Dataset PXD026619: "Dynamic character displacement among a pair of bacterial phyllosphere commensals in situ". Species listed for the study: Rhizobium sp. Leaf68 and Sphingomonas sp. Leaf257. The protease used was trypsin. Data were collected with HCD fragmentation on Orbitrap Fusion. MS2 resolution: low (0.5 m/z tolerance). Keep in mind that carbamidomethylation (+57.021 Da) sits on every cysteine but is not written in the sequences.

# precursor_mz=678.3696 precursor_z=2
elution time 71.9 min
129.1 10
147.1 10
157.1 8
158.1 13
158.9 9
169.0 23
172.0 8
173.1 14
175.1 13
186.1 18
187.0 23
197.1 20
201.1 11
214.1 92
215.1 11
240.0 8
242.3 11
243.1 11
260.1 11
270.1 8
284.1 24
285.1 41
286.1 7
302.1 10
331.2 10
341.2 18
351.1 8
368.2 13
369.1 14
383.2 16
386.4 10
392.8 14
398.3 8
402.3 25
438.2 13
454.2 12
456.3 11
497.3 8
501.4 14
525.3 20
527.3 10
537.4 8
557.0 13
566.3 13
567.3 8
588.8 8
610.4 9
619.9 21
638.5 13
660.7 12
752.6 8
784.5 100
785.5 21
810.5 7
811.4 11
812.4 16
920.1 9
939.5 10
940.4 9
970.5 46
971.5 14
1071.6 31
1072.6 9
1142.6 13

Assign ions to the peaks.
784.5 y7; 214.1 b2; 970.5 y9; 285.1 b3; 1071.6 y10; 402.3 y4; 785.5 y7 M+1; 197.1 b2-NH3; 186.1 a2; 392.8 y7++; 369.1 b4-NH3; 971.5 y9 M+1; 501.4 y5; 1142.6 y11; 368.2 b4-H2O; 260.1 y2; 331.2 y3; 147.1 y1; 386.4 b4; 129.1 y1-H2O; 1072.6 y10 M+1

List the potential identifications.
VNATGEPWVAALK (very high, 99%)